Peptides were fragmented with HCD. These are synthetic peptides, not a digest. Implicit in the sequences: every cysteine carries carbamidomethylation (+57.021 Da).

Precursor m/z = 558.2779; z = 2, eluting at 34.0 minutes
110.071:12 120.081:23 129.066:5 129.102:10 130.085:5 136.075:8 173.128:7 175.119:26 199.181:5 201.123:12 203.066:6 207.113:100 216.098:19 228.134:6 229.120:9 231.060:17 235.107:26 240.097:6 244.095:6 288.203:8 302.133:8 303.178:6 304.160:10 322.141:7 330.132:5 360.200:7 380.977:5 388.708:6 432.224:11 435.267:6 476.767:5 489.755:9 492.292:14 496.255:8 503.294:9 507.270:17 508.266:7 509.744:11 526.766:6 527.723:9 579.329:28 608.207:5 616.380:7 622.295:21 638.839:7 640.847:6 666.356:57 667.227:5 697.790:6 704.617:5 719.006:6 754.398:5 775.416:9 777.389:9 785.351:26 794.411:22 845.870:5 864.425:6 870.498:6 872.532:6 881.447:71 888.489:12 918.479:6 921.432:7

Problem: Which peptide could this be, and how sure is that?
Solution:
1. SFSQSSGFLR	99%

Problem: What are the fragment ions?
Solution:
ion	m/z
imm(F)	120.08
y1	175.12
a2	207.11
int(SQ)	216.10
b2	235.11
y2	288.20
b3	322.14
y7-18(2+)	388.71
y8-18(2+)	432.22
y3	435.27
y4	492.29
y5	579.33
y6	666.36
y7-17	777.39
y7	794.41
y8-17	864.43
y8	881.45